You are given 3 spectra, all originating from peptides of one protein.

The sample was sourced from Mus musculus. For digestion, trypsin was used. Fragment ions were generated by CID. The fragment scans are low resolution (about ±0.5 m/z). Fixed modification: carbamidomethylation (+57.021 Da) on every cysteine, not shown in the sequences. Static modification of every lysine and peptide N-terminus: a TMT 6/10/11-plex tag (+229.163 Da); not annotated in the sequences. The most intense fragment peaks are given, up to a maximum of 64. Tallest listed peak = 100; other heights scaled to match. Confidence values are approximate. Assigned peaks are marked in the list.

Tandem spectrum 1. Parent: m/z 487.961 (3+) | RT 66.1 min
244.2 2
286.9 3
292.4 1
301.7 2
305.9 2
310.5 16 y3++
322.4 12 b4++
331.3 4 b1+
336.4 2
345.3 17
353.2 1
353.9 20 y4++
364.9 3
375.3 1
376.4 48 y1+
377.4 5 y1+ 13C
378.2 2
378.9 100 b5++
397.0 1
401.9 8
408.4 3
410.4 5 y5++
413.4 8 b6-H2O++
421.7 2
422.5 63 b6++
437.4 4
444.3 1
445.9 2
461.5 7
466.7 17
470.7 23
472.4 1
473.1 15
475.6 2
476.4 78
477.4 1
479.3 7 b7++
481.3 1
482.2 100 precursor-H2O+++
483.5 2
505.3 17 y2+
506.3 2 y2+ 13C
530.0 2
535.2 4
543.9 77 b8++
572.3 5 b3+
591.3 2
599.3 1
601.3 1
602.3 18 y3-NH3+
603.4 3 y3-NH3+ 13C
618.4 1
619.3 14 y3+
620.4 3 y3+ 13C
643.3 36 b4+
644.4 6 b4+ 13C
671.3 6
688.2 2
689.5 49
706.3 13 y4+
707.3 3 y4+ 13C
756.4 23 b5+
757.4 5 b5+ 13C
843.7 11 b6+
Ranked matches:
1. TLQALSNEK - 0.99

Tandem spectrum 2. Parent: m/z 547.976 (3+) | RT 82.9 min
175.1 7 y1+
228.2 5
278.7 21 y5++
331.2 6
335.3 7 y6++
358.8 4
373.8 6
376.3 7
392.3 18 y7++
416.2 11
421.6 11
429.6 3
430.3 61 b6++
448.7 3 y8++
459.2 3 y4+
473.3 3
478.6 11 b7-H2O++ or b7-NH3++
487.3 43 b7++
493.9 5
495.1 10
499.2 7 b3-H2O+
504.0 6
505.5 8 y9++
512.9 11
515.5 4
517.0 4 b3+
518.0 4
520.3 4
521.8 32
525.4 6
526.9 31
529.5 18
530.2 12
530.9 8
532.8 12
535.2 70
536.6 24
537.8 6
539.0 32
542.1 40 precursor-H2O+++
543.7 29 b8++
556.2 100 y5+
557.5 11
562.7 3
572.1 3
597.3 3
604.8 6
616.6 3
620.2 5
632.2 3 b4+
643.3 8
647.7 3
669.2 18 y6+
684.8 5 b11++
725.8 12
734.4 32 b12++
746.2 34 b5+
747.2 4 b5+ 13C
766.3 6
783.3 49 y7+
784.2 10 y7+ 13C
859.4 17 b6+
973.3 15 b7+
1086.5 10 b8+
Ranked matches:
1. SLSDNINLPQGVR - 0.98

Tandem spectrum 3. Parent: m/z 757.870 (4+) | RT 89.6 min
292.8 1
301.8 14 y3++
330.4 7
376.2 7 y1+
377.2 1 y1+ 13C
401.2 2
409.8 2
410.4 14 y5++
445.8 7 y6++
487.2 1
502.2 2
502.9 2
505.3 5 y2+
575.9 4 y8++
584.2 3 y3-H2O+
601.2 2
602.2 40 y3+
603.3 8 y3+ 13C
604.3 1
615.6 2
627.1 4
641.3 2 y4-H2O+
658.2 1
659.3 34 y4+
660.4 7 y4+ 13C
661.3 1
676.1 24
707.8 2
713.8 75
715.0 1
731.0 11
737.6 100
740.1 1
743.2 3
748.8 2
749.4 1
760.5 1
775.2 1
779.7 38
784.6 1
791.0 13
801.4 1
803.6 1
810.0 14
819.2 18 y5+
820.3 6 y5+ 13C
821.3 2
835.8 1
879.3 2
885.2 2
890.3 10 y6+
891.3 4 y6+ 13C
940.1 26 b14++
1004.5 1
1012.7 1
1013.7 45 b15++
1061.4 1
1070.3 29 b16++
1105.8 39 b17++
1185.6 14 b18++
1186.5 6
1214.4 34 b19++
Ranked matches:
1. QVTCLHDFFGDDDVFIACGPEK - 0.99

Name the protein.
Neuronal migration protein doublecortin (Dcx, O88809).

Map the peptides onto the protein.
TLQALSNEK (42-50), SLSDNINLPQGVR (90-102), QVTCLHDFFGDDDVFIACGPEK (235-256).

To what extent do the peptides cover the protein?
Residue count: 44 covered of 366 total (12%).